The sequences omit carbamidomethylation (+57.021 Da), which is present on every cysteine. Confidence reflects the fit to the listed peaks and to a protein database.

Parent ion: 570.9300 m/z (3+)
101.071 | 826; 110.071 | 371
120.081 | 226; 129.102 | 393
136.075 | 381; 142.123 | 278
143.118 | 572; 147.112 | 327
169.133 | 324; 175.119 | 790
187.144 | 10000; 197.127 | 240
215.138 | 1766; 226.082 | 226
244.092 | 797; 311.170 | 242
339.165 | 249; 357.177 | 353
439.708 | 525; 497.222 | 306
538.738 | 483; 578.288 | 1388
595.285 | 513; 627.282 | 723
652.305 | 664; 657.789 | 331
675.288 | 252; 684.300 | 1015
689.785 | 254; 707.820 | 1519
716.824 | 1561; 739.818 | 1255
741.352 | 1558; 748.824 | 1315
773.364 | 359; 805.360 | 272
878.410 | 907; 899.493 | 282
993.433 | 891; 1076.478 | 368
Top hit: TLENLM[+15.9949]DHYSNTTR
Reliability: secure, 99%
Next best: nothing close
Modifications: oxidation on M6; Monoisotopic mass: 1709.7679 Da; Error: +0.2 ppm; Taxon: Dictyostelium discoideum; Neutral mass: 1709.768 Da; Order not fixed by the main ion series: L5-M6, S10-T13
Fragment assignments:
110.071  immonium H
136.075  immonium Y
175.119  y1
187.144  a2
197.127  b2-H2O
215.138  b2
226.082  int(EN-H2O)
244.092  int(EN)
339.165  int(LEN-H2O)
357.177  int(LEN)
439.708  y7²⁺
497.222  y8²⁺
578.288  y5
595.285  y10-CH4SO²⁺
627.282  y10²⁺
652.305  y11-CH4SO²⁺
684.300  y11²⁺
716.824  y12-CH4SO²⁺
739.818  y12-H2O²⁺
741.352  y6
748.824  y12²⁺
773.364  y13-CH4SO²⁺
805.360  y13²⁺
878.410  y7
993.433  y8
1076.478  y9-CH4SO

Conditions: Organisms in this study: Dictyostelium discoideum and Salmonella enterica subsp. enterica serovar Typhimurium str. 14028S. Recorded for this sample: fraction: gel slice 7. Protease used: trypsin. These are HCD spectra acquired on Q Exactive.